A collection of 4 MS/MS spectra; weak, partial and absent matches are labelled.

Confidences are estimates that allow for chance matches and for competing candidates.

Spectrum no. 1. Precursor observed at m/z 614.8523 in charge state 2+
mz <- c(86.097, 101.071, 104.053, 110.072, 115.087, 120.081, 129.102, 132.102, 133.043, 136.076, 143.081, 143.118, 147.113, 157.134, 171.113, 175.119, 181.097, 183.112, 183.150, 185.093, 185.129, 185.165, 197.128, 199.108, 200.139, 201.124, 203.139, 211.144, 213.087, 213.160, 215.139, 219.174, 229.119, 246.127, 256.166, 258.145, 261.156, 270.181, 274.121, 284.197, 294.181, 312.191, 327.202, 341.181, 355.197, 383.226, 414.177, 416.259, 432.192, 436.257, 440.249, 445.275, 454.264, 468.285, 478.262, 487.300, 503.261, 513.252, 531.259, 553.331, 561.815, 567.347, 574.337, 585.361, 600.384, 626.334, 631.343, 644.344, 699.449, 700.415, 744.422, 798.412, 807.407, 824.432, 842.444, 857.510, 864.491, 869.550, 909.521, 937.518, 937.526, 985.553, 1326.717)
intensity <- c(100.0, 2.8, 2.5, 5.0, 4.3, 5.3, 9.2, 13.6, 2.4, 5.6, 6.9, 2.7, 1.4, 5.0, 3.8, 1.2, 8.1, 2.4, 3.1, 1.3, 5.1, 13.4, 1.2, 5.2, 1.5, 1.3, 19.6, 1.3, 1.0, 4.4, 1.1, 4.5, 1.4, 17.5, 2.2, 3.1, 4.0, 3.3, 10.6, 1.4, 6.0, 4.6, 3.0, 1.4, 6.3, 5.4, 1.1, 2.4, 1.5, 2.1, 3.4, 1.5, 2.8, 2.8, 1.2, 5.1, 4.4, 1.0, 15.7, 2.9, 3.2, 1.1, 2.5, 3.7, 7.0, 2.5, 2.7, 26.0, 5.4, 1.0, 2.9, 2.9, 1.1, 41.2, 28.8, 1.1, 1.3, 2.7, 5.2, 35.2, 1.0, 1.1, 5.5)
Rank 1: C(+57.02)ITGVLPTLAAL
Est. probability: 99%
Chemical formula: C55H97N13O16S | Monoisotopic mass: 1227.6897 Da | Protein's organism: Nematostella vectensis | Specificity: one end was not made by the enzyme | Order not fixed by the main ion series: C1-I2, T3-G4, P7-T8, L9-A10
Peak identities: y(1) = 132.102, y(2) = 203.139, y(6) = 585.361, b(2) = 274.121, b(4) = 432.192, b(5) = 531.259, b(6) = 644.344, b(8) = 842.444, y(2)-H2O = 185.129, y(3)-H2O = 256.166, y(6)-H2O = 567.347, b(4)-H2O = 414.177, b(5)-H2O = 513.252, b(6)-H2O = 626.334, b(8)-H2O = 824.432, b(9)-H2O = 937.518, a(1) = 133.043, a(2) = 246.127, a(5) = 503.261, internal AA-CO = 115.087, internal AA = 143.081, internal PT-CO = 171.113, internal PT-H2O = 181.097, internal LP-CO = 183.150, internal VL-CO = 185.165, internal IT-H2O = 197.128, internal PT = 199.108, internal LP = 211.144, internal VL = 213.160, internal IT = 215.139, internal TGV = 258.145, internal GVL = 270.181, internal LPT-H2O = 294.181, internal LPT = 312.191, internal PTLA = 383.226, internal PTLAA = 454.264, L/I immonium = 86.097

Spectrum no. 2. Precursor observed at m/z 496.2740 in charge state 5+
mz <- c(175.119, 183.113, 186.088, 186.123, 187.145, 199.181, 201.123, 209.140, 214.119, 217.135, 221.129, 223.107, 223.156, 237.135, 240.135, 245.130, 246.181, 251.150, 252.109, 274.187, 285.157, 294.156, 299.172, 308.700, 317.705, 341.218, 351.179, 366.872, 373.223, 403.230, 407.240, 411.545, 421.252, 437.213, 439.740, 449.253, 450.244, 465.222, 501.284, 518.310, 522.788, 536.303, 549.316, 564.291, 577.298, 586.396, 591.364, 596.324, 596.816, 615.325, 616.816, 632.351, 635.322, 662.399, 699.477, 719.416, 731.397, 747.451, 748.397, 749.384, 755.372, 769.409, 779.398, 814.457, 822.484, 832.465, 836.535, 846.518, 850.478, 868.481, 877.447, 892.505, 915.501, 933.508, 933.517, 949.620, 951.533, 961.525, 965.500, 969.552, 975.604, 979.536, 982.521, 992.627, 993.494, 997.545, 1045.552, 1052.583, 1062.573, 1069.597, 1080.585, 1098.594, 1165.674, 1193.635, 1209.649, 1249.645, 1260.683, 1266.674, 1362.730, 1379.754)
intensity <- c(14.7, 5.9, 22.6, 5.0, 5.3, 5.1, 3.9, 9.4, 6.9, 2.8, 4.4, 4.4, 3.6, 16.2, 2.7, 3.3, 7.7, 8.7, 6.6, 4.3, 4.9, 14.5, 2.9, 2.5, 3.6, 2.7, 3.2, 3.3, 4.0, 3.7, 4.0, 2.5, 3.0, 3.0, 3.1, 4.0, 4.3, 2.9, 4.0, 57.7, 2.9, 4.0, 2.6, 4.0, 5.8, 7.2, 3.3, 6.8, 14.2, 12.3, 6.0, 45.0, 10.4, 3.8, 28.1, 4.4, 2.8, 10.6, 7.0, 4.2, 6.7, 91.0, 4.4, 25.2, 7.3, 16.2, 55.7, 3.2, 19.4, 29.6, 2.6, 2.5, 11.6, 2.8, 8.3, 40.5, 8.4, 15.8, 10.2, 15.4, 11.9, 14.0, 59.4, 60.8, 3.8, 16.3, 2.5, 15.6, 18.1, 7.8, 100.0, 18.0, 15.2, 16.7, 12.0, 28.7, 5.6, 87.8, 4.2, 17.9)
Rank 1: HVKPSISTFTLGQVNVHNPFVR
Est. probability: 99%
Chemical formula: C113H177N33O30 | Monoisotopic mass: 2476.3339 Da | Protein's organism: Nematostella vectensis | Specificity: one end was not made by the enzyme | Order not fixed by the main ion series: H1-V2, K3-S5, S7-T8, Q13-V14
Peak identities: y(1) = 175.119, y(2) = 274.187, y(3) = 421.252, y(4) = 518.310, y(5) = 632.351, y(6) = 769.409, y(7) = 868.481, y(8) = 982.521, y(10) = 1209.649, y(11) = 1266.674, y(12) = 1379.754, b(2) = 237.135, b(5) = 549.316, b(6) = 662.399, b(8) = 850.478, b(9) = 997.545, b(10) = 1098.594, b(10)+++ = 366.872, y(4)-NH3 = 501.284, y(5)-NH3 = 615.325, y(8)-NH3 = 965.500, y(10)-NH3++ = 596.816, y(11)-NH3 = 1249.645, y(12)-NH3 = 1362.730, b(8)-H2O = 832.465, b(9)-H2O = 979.536, b(10)-H2O = 1080.585, a(2) = 209.140, a(8) = 822.484, a(9) = 969.552, internal SI-H2O = 183.113, internal GQ = 186.088, internal VN-CO = 186.123, internal SI = 201.123, internal VN = 214.119, internal PF-CO = 217.135, internal PF = 245.130, internal HN = 252.109, internal GQV = 285.157, internal LGQ = 299.172, internal NVH = 351.179, internal VNVH = 450.244, internal NVHN = 465.222

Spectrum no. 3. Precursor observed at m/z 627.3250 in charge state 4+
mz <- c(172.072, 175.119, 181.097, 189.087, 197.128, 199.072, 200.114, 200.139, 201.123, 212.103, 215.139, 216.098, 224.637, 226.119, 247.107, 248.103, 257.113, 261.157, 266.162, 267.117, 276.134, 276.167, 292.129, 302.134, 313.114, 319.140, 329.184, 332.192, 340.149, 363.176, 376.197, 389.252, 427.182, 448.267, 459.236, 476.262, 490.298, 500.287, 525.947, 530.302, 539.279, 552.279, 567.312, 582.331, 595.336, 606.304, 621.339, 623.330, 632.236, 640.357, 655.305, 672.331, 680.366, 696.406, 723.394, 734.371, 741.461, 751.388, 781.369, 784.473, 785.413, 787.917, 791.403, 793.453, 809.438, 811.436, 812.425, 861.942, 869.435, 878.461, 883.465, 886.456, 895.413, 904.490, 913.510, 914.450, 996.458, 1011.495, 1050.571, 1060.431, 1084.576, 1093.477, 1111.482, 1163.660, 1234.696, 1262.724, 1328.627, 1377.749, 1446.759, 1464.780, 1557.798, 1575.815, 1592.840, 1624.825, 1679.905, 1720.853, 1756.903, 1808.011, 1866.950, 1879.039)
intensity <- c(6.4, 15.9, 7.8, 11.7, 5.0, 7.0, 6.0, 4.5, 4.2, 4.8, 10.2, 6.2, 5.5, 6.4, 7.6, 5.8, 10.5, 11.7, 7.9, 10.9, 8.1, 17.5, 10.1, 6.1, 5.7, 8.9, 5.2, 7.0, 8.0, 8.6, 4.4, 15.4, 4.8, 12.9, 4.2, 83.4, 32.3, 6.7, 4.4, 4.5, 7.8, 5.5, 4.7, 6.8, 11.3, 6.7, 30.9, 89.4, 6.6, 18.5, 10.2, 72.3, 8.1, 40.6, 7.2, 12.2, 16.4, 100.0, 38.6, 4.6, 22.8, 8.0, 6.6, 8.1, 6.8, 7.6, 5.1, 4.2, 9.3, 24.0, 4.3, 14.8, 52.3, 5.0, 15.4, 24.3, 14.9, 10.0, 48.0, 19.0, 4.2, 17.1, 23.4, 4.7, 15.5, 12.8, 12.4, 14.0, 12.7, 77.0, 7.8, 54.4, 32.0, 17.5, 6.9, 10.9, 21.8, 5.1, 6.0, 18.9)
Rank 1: (+43.01)-RYIFQYQSDVIHKIPNEANK
Est. probability: 90%
Chemical formula: C113H172N32O33 | Monoisotopic mass: 2505.2765 Da | Protein's organism: Nematostella vectensis | Order not fixed by the main ion series: P15-E17, N19-K20
Peak identities: y(2) = 261.157, y(3) = 332.192, y(6) = 672.331, y(7) = 785.413, y(8) = 913.510, y(9) = 1050.571, y(10) = 1163.660, y(10)++ = 582.331, y(11) = 1262.724, y(12) = 1377.749, y(13) = 1464.780, y(14) = 1592.840, y(15)++ = 878.461, b(1) = 200.114, b(2) = 363.176, b(3) = 476.262, b(4) = 623.330, b(5) = 751.388, b(5)++ = 376.197, b(6) = 914.450, y(6)-NH3 = 655.305, y(12)-H2O++ = 680.366, y(13)-H2O = 1446.759, y(14)-NH3 = 1575.815, y(14)-H2O++ = 787.917, y(16)-NH3 = 1866.950, b(3)-NH3 = 459.236, b(4)-NH3 = 606.304, b(5)-NH3 = 734.371, a(3) = 448.267, a(4) = 595.336, a(5) = 723.394, a(6) = 886.456, internal PN = 212.103, internal QS = 216.098, internal HK = 266.162, internal FQ = 276.134, internal QY = 292.129, internal SDV = 302.134, internal YIFQ = 552.279

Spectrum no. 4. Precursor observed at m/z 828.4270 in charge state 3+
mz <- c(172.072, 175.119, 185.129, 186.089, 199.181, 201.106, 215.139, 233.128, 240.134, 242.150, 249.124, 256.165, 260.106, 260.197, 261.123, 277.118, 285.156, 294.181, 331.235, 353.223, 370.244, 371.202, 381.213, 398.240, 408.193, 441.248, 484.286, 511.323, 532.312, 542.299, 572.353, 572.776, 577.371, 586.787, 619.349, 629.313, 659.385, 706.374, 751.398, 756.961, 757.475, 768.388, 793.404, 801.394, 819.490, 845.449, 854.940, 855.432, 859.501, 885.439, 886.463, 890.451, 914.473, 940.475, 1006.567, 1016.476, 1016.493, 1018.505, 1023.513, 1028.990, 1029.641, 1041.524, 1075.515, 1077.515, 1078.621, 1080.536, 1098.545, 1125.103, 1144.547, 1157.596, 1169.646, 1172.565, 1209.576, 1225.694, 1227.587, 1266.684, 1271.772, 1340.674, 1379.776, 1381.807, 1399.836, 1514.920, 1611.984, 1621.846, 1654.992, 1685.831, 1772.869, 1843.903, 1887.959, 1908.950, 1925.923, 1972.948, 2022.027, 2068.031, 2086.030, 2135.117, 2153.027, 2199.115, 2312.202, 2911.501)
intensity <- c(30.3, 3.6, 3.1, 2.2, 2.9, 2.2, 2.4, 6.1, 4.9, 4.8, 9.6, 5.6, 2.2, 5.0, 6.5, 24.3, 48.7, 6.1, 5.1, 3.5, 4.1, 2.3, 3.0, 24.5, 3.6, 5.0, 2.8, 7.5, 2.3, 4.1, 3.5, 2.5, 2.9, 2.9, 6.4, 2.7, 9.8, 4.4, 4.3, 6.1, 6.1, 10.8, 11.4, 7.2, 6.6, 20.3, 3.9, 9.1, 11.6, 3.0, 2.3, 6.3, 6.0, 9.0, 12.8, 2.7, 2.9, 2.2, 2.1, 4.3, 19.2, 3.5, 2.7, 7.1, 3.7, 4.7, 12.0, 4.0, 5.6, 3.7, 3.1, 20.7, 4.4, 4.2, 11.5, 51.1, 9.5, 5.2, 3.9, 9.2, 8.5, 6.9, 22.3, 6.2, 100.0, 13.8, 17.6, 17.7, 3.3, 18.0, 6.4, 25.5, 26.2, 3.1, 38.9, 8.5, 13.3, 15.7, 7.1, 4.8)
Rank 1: (+43.01)-QLIIEASPM(+15.99)RLPGYSPETFFK
Est. probability: 65%
Could also be: (+43.01)-QLIIEASP(+15.99)MRLPGYSPETFFK (prob. 20%)
Protein's organism: Nematostella vectensis
Peak identities under the best match: y(2) = 294.181, y(3) = 441.248, y(4) = 542.299, y(6) = 768.388, y(7) = 855.432, y(9) = 1075.515, y(10) = 1172.565, y(10)++ = 586.787, y(14) = 1685.831, y(15) = 1772.869, y(16) = 1843.903, y(17) = 1972.948, y(18) = 2086.030, y(19) = 2199.115, y(20) = 2312.202, b(1) = 172.072, b(2) = 285.156, b(3) = 398.240, b(4) = 511.323, y(14)-CH4SO = 1621.846, y(17)-CH4SO = 1908.950, y(18)-CH4SO = 2022.027, y(18)-H2O = 2068.031, y(19)-CH4SO = 2135.117, b(3)-NH3 = 381.213, a(3) = 370.244

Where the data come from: Organism of origin: Nematostella vectensis. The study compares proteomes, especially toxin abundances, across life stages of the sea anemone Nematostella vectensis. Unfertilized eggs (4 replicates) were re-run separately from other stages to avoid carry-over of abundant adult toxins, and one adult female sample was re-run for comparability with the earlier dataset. Proteins were digested with trypsin. Instrument: Q Exactive. The software merged each recognised isotope cluster into one peak at charge 1.